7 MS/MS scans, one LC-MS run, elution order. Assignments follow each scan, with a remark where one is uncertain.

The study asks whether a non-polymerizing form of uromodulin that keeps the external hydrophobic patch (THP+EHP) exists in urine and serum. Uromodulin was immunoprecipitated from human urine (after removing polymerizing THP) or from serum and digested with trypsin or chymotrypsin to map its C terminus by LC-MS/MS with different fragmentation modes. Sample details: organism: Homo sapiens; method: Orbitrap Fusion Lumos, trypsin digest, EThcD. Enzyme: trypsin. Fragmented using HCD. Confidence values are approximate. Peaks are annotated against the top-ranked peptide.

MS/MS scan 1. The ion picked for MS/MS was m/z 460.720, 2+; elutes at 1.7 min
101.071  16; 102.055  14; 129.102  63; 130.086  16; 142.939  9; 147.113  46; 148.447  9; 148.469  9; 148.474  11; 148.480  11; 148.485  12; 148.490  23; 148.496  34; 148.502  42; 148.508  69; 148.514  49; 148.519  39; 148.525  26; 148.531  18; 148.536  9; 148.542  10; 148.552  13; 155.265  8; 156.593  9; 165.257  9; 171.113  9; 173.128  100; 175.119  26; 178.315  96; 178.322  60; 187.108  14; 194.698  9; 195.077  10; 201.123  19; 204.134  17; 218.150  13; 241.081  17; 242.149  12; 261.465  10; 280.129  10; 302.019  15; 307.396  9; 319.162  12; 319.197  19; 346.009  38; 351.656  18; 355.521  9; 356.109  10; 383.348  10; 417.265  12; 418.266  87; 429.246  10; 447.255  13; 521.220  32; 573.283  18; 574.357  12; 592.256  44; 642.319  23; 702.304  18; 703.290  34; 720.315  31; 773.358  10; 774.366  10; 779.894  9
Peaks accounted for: 147.11 = y1 +K | 204.13 = y2 +G | 319.16 = y3 +D | 521.22 = y5 +SD | 592.26 = y6 +A | 720.32 = y7 +Q | 201.12 = b2 +SL | 129.10 = y1-H2O | 130.09 = y1-NH3 | 187.11 = y2-NH3 | 702.30 = y7-H2O | 703.29 = y7-NH3 | 351.66 = y7-H2O(2+) | 173.13 = a2 | 101.07 = immonium Q
Peptide call: SLQASDDGK
Estimated confidence: probable, 95%
Matched intensity: 32%
Precursor neutral mass: 919.425 Da

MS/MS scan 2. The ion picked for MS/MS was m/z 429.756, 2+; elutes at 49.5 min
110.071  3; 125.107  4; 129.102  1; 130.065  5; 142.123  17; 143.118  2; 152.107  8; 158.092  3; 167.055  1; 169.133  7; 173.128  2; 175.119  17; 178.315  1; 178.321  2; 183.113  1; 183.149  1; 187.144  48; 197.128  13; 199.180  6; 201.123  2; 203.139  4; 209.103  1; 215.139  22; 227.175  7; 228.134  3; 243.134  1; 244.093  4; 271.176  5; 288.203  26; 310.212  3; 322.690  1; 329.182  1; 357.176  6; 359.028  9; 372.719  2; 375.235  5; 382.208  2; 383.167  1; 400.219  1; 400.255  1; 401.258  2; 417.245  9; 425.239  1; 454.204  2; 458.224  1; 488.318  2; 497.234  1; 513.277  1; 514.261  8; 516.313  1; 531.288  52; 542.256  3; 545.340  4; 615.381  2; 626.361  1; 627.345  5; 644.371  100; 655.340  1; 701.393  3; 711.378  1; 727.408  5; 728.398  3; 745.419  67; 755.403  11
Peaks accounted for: 175.12 = y1 +R | 288.20 = y2 +L | 417.25 = y3 +E | 531.29 = y4 +N | 644.37 = y5 +L | 322.69 = y5(2+) | 745.42 = y6 +T | 215.14 = b2 +LT | 158.09 = y1-NH3 | 271.18 = y2-NH3 | 400.22 = y3-NH3 | 513.28 = y4-H2O | 514.26 = y4-NH3 | 626.36 = y5-H2O | 627.35 = y5-NH3 | 727.41 = y6-H2O | 728.40 = y6-NH3 | 197.13 = b2-H2O | 310.21 = b3-H2O | 425.24 = b4-NH3 | 187.14 = a2 | 228.13 = internal LN | 243.13 = internal EL | 244.09 = internal NE | 329.18 = internal TLN | 357.18 = internal LNE | 458.22 = internal TLNE
Peptide call: LTLNELR
Estimated confidence: probable, 95%
Matched intensity: 76%
Precursor neutral mass: 857.497 Da
Probable co-eluting peptide: SSAHAWTGLSLR, charge 3, m/z 429.23; its peaks: 375.24 = y3 | 383.17 = b4 | 454.20 = b5 | 488.32 = y4 | 545.34 = y5

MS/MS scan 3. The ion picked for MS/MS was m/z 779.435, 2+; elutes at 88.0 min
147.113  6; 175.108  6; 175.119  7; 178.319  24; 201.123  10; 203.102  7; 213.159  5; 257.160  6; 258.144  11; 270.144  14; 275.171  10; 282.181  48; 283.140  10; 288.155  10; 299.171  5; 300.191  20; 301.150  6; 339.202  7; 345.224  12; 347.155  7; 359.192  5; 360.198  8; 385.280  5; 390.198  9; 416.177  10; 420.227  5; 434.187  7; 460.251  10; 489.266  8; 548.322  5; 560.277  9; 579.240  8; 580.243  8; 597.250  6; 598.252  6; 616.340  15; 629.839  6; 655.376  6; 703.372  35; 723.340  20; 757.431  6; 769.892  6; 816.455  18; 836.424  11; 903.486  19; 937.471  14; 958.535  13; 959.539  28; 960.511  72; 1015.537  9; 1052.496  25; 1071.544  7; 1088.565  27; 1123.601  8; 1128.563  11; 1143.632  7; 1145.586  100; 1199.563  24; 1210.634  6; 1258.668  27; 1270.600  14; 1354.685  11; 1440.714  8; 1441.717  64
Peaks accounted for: none
Peptide call: not identified
Precursor neutral mass: 1556.855 Da

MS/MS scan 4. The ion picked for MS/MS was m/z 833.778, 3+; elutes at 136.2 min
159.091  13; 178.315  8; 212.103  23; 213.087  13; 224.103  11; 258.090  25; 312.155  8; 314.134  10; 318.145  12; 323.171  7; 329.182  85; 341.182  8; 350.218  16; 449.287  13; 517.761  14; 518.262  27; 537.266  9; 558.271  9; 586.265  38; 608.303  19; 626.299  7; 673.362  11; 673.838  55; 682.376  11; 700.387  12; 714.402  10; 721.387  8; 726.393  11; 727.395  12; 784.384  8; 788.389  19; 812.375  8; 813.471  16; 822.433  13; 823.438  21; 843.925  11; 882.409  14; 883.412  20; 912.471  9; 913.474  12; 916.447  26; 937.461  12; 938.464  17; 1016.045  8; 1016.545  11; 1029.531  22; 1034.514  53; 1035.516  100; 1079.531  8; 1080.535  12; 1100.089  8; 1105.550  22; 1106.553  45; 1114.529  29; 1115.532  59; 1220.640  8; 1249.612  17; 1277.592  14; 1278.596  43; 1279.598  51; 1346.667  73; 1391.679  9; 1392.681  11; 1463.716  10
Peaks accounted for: 673.36 = y5 | 788.39 = y6 +D | 916.45 = y7 +Q | 1029.53 = y8 +L | 1249.61 = y10 +GY | 1346.67 = y11 +P | 673.84 = y11(2+) | 843.93 = y15(2+) | 714.40 = b7 | 813.47 = b8 +V
Peptide call: ITLLDSAVPGSVPGYLQDEQLQR
Estimated confidence: probable, 90%
Matched intensity: 20%
Precursor neutral mass: 2498.312 Da
Probable co-eluting peptide: VLHVYNWSDYIAPDTIANFEK, charge 3, m/z 832.41; its peaks: 350.22 = b3 | 449.29 = b4 | 537.27 = y4 | 608.30 = y5 | 721.39 = y6 | 726.39 = b6 | 822.43 = y7 | 912.47 = b7 | 937.46 = y8 | 1034.51 = y9 | 1105.55 = y10 | 1114.53 = b9 | 1277.59 = b10

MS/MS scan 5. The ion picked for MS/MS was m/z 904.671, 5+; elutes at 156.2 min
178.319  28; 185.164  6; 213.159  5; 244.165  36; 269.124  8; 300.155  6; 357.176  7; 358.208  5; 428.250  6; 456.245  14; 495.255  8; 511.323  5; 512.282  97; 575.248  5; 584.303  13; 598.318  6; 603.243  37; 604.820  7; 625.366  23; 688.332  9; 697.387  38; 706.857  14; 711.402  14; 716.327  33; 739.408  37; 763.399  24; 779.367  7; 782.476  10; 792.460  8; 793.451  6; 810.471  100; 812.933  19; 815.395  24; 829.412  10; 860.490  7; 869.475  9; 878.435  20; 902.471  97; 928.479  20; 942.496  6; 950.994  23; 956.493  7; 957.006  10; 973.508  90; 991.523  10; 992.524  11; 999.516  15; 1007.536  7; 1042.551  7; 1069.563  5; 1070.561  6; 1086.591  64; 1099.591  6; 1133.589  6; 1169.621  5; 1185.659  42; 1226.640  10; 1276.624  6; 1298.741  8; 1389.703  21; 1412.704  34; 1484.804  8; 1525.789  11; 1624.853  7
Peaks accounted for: none
Peptide call: no peptide assigned
Precursor neutral mass: 4518.319 Da
A peptide near this m/z would explain some peaks: VAEGVQLLPM[+15.9949]TAGEIVLAYNLPGNPK, charge 3, m/z 904.16; its peaks: 244.17 = y2 | 300.16 = b3 | 357.18 = b4 | 358.21 = y3 | 456.25 = b5 | 512.28 = y5 | 584.30 = b6 | 625.37 = y6 | 697.39 = b7 | 739.41 = y7 | 810.47 = b8 | 902.47 = y8 | 973.51 = y9 | 1086.59 = y10 | 1185.66 = y11 | 1226.64 = b12 | 1298.74 = y12 | 1412.70 = b14 | 1484.80 = y14 | 1525.79 = b15 | 1624.85 = b16

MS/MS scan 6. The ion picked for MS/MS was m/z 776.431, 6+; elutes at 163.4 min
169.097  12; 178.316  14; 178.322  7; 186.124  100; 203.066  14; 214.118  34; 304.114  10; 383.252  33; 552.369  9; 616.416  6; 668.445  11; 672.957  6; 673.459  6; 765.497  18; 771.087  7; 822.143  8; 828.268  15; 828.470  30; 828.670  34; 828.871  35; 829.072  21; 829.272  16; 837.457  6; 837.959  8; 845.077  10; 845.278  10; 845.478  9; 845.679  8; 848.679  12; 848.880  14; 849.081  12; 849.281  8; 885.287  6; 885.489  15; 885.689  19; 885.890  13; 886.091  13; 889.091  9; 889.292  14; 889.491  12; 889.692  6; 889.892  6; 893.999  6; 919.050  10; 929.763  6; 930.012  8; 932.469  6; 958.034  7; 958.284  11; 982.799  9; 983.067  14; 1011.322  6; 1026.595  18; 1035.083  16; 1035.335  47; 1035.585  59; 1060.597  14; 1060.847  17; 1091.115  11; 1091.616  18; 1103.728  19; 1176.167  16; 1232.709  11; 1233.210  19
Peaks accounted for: none
Peptide call: no confident match
Precursor neutral mass: 4652.542 Da

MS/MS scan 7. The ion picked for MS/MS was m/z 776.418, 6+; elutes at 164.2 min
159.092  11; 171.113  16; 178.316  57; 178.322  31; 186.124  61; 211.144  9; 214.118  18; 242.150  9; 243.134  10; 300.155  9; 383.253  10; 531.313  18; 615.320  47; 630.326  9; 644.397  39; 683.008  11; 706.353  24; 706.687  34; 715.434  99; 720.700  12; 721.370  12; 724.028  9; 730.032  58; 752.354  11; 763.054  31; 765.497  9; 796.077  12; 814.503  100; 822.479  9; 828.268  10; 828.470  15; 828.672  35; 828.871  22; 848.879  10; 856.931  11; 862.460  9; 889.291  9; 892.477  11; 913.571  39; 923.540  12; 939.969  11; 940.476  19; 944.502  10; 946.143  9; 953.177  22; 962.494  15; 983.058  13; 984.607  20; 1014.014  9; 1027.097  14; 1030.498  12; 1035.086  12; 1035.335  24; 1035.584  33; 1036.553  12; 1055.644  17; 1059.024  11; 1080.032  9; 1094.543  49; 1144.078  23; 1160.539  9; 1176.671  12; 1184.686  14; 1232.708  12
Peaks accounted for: none
Peptide call: none found
Precursor neutral mass: 4652.464 Da